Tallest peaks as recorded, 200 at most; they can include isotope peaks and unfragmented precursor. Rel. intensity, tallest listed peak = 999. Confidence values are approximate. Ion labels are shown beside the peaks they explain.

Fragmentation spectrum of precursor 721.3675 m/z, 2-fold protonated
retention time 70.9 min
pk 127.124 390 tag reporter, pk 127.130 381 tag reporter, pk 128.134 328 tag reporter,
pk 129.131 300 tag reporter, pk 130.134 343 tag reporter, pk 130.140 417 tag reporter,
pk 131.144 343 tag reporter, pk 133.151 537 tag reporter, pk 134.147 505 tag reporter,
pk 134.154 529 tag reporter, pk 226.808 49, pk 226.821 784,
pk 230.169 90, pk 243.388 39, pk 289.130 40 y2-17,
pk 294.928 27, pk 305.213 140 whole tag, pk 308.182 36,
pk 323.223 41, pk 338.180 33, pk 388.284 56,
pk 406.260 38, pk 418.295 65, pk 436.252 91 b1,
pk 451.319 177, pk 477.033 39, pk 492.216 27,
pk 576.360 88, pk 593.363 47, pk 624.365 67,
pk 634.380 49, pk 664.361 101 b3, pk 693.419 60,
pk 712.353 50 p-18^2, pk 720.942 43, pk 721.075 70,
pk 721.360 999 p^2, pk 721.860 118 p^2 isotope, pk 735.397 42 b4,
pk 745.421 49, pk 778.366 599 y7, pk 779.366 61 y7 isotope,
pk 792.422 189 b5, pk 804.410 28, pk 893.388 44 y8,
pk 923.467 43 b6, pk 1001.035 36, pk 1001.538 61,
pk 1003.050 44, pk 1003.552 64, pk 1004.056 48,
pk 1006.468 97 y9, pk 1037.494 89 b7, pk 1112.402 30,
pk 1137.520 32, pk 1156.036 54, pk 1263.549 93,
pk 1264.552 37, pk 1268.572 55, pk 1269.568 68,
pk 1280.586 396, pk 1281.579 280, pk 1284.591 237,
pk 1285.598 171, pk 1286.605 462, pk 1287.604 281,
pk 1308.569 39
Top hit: [+304.2071]-MLDAGMNVMR [confident]
Theoretical neutral mass: 1440.7212 Da
Precursor error: -0.5 ppm
Explained intensity: 60%
Precursor neutral mass: 1440.720 Da
Order not fixed by the main ion series: V8-R10

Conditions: Protein cleavage by trypsin. The measurements were made on Orbitrap Fusion Lumos.